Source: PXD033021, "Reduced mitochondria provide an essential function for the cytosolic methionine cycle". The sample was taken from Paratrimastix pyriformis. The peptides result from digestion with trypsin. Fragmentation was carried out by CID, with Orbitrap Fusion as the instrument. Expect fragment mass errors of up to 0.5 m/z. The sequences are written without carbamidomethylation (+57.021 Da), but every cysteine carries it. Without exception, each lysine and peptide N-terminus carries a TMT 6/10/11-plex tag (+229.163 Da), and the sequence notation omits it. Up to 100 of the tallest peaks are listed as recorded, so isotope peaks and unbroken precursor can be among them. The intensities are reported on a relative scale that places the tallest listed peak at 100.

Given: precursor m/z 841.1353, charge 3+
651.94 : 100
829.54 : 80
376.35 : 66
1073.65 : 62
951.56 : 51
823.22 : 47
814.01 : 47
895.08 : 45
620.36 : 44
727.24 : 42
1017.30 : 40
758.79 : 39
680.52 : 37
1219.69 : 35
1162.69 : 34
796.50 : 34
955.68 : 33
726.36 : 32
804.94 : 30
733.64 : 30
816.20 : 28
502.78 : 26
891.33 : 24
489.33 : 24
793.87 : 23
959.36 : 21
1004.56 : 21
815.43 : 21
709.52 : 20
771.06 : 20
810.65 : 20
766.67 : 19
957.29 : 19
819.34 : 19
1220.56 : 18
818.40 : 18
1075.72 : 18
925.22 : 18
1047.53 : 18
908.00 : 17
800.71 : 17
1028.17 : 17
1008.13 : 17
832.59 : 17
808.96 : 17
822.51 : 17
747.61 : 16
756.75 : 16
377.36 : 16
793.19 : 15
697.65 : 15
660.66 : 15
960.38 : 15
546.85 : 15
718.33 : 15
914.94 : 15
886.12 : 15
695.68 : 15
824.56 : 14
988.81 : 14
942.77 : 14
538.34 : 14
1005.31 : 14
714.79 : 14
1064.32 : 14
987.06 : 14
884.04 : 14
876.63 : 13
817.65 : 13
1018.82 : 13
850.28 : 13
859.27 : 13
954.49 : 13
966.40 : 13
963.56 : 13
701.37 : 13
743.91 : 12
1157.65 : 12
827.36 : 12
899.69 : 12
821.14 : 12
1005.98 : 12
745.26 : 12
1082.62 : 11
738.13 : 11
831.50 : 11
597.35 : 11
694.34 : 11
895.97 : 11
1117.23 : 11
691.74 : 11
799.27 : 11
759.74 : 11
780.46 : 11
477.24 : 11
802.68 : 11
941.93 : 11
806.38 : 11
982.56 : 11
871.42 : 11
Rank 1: FVNPFGLASGPGTENAIMIK
Probability: 0.99
PTMs: only the fixed ones | Elemental formula: C110[13C]8H187N25[15N]2O31S | Precursor mass error: +1.0 ppm | Bond coverage: 11 of 19 | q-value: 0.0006 | Protein match: dihydropyrimidine dehydrogenase (NADP(+)) (PAPYR_2780, A0ABQ8UP25) | Taxon: Paratrimastix pyriformis
Ions assigned:
376.35 → y1
489.33 → y2
620.36 → y3
651.94 → y10(2+)
680.52 → y11(2+)
733.64 → y4
738.13 → b13(2+)
802.68 → b14(2+)
816.20 → y14(2+)
895.08 → b16(2+)
951.56 → b17(2+)
1004.56 → b7
1017.30 → b18(2+)
1047.53 → y7
1075.72 → b8
1162.69 → b9
1219.69 → b10
1220.56 → b10 iso1